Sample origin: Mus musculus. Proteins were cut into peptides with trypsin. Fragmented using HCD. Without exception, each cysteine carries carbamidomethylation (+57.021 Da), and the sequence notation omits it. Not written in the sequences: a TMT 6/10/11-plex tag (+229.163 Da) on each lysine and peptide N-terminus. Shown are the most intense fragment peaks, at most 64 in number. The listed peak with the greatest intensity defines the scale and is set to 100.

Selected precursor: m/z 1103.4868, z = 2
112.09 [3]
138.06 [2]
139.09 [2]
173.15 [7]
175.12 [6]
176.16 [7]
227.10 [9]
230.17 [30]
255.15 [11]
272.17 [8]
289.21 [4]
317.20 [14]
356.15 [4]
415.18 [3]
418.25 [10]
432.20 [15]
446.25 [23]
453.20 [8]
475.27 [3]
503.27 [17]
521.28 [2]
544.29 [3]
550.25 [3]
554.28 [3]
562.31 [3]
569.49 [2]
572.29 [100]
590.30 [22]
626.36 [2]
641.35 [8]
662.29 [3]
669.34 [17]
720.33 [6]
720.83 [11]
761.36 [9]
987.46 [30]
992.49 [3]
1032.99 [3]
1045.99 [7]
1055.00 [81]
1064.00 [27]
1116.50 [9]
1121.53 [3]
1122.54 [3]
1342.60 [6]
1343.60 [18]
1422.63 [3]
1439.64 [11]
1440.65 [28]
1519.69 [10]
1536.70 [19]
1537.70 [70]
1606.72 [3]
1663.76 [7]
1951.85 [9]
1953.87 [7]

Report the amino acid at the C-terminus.
R = arginine.

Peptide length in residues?
17 residues long.

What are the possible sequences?
SEGS[+79.9663]PPPEEPEVTECPR
P(correct): 0.99

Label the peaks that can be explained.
[(112.09, "imm. R-NH3"), (175.12, "y(1)"), (227.10, "int. PE"), (230.17, "tag ion"), (255.15, "y(2)-NH3"), (272.17, "y(2)"), (289.21, "a(1)"), (317.20, "b(1)"), (356.15, "int. PEE"), (415.18, "y(3)-NH3"), (418.25, "a(2)"), (432.20, "y(3)"), (446.25, "b(2)"), (453.20, "int. PPEE"), (475.27, "a(3)"), (503.27, "b(3)"), (550.25, "int. PPPEE"), (572.29, "b(4)-H3PO4"), (662.29, "y(5)"), (669.34, "b(5)-H3PO4"), (720.33, "y(12)^2"), (720.83, "y(12)^2 iso1"), (761.36, "y(6)"), (987.46, "y(8)"), (992.49, "b(8)-H3PO4"), (1116.50, "y(9)"), (1121.53, "b(9)-H3PO4"), (1122.54, "b(9)-H3PO4 iso1"), (1342.60, "y(11)"), (1422.63, "y(12)-NH3"), (1439.64, "y(12)"), (1519.69, "y(13)-NH3"), (1536.70, "y(13)")]